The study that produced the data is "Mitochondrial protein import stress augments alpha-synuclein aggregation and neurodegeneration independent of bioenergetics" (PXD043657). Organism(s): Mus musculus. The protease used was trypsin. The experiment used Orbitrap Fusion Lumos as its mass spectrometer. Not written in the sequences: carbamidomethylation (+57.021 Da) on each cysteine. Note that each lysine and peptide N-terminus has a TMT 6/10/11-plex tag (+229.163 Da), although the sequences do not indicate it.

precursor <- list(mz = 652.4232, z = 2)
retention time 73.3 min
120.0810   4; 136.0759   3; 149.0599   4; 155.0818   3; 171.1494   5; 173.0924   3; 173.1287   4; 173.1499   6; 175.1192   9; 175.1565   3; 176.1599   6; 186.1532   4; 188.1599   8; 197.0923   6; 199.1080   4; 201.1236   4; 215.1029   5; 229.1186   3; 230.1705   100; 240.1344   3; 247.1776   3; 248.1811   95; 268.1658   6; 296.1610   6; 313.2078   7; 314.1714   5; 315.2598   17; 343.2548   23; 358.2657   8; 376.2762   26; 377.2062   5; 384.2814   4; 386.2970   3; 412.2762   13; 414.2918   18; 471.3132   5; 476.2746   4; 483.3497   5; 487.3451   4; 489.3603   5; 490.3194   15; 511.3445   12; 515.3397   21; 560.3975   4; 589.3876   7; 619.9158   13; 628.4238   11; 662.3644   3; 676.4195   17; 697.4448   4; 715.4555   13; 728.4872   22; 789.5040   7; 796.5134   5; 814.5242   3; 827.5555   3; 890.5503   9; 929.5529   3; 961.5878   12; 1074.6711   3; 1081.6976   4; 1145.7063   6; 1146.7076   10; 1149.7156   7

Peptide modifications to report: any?
The answer is no.

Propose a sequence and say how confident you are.
* LATISVNK - near certain, 99%

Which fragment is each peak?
[(230.17, "cleaved tag"), (376.28, "y1"), (343.25, "b1"), (515.34, "b3"), (414.29, "b2"), (676.42, "y4"), (315.26, "a1"), (490.32, "y2"), (715.46, "b5"), (961.59, "y7"), (628.42, "b4"), (890.55, "y6"), (358.27, "y1-H2O"), (789.50, "y5"), (589.39, "y3"), (796.51, "b6-H2O"), (697.44, "b5-H2O"), (487.35, "a3"), (814.52, "b6"), (386.30, "a2")]

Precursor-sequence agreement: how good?
Compared with the calculated m/z (652.4211), the error amounts to +3.2 ppm.